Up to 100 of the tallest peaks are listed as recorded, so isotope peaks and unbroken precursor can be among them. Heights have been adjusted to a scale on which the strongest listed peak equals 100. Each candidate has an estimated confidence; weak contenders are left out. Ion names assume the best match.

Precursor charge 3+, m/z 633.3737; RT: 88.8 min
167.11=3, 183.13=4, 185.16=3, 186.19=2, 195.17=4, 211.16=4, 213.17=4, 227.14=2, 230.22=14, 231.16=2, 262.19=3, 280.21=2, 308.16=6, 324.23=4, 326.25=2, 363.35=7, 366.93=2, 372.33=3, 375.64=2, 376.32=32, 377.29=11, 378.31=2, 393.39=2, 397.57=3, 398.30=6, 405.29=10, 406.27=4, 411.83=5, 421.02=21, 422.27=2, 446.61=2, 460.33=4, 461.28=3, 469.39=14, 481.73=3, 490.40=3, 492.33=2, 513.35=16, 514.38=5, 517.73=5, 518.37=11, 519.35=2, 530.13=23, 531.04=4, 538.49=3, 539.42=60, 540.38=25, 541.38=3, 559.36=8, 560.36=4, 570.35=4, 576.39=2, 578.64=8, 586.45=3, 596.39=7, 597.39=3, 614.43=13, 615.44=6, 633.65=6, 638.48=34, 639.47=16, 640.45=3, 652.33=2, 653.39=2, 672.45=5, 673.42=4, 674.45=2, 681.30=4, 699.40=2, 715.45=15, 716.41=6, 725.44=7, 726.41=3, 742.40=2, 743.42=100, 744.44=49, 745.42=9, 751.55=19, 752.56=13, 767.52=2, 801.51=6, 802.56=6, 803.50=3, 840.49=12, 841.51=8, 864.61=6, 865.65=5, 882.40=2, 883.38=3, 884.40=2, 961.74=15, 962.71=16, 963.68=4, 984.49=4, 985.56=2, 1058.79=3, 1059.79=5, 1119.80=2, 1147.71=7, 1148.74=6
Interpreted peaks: 376.32 [y1] | 539.42 [y2] | 638.48 [y3] | 751.55 [y4] | 864.61 [y5] | 961.74 [y6] | 1058.79 [y7] | 530.13 [y7^2] | 578.64 [y8^2] | 398.30 [b2] | 513.35 [b3] | 614.43 [b4] | 743.42 [b5] | 840.49 [b6] | 421.02 [b6^2] | 469.39 [b7^2] | 1147.71 [b9] | 596.39 [b4-H2O] | 725.44 [b5-H2O] | 715.45 [a5] | 377.29 [y1+i] | 514.38 [b3+i] | 540.38 [y2+i] | 597.39 [b4-H2O+i] | 615.44 [b4+i] | 639.47 [y3+i] | 726.41 [b5-H2O+i] | 744.44 [b5+i] | 841.51 [b6+i]
Best candidate: [TMT6plex]-PADTEPPPLLVYK[TMT6plex]
Assignment confidence: 0.99
Chemical formula: C84[13C]8H146N16[15N]2O24 | Calculated mass: 1897.0966 Da | Share of listed intensity explained: 65% | Source protein: Pre-mRNA-processing-splicing factor 8 (PRPF8, Q6P2Q9) | Taxon: Homo sapiens | Stretches of unproven order: P1-A2

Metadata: Source species: Homo sapiens. Enzyme used for proteolysis: trypsin. MS instrument: Orbitrap Fusion | fragmentation: HCD. Low-resolution MS/MS; allow 0.5 m/z on fragment masses.